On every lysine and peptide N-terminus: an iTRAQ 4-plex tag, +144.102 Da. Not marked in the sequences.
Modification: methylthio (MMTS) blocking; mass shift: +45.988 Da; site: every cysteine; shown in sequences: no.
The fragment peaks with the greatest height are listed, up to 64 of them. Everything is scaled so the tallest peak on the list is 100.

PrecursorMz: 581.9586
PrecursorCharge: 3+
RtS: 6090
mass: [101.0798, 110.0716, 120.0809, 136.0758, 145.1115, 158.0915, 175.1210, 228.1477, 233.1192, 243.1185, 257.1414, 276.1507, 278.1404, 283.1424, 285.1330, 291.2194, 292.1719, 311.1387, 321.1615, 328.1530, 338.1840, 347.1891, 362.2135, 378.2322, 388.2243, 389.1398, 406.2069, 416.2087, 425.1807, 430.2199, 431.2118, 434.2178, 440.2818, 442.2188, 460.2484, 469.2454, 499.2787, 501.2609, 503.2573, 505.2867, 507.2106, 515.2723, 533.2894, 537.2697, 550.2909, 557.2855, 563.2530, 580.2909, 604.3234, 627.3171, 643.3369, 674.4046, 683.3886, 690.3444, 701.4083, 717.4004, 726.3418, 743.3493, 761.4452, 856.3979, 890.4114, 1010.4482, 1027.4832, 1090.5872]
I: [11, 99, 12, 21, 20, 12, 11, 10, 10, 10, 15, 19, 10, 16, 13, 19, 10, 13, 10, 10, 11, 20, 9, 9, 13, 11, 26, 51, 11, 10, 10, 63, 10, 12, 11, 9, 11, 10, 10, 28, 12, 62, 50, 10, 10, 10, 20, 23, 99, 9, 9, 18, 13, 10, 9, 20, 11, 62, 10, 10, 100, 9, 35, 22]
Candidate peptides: {"MASVALHFYNQYR": "99%"}
Modifications: only the fixed ones
Chemical formula: C77[13C]3H118N21[15N]O20S
Cleavages seen: 11 of 12
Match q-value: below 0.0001
What each peak is:
- Imm-H, 110.0716
- Imm-F, 120.0809
- Imm-Y, 136.0758
- cleaved tag, 145.1115
- y1-NH3, 158.0915
- y1, 175.1210
- int(HF-CO), 257.1414
- b1, 276.1507
- int(HF), 285.1330
- int(FY), 311.1387
- y2-NH3, 321.1615
- y2, 338.1840
- b2, 347.1891
- b3-H2O, 416.2087
- int(FYN), 425.1807
- b3, 434.2178
- b4-H2O, 515.2723
- b4, 533.2894
- y4-NH3, 563.2530
- y4, 580.2909
- b5, 604.3234
- y11-H2O++, 690.3444
- b6, 717.4004
- y5, 743.3493
- y6, 890.4114
- y7-NH3, 1010.4482
- y7, 1027.4832

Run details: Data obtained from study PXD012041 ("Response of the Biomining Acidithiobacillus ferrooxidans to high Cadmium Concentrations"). The sample was sourced from Acidithiobacillus ferrooxidans ATCC 53993. The sample: strain: ATCC 53993; material: cells; itraq mix: control (114), adapted to 100 mM CdSO4 (115), 60 min shock in 75 mM CdSO4 (116). Proteins were subjected to digestion with trypsin. Source instrument: TripleTOF 5600.